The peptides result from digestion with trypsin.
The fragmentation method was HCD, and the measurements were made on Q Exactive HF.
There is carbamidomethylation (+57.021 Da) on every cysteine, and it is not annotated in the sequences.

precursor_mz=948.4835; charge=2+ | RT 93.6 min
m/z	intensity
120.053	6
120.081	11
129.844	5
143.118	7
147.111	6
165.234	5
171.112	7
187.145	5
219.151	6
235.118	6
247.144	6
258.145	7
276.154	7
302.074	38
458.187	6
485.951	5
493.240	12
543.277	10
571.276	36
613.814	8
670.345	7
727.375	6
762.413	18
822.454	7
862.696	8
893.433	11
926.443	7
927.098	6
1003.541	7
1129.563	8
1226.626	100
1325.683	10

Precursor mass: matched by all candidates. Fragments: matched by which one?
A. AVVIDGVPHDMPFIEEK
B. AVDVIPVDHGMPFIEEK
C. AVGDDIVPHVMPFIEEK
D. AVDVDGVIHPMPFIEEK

C, peptide AVGDDIVPHVMPFIEEK. Matched fragment ions of the b and y series: 6 for A, 6 for B, 13 for C and 7 for D.

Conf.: firm, 99%
Assignments:
mz,ion
1226.626,y10
571.276,b6
762.413,y6
120.081,Imm-F
893.433,y7
543.277,a6
1325.683,y11
613.814,y10++
1129.563,y9
143.118,a2
258.145,y2-H2O
171.112,b2
1003.541,b10
670.345,b7
276.154,y2
235.118,internal PH
147.111,y1
458.187,b5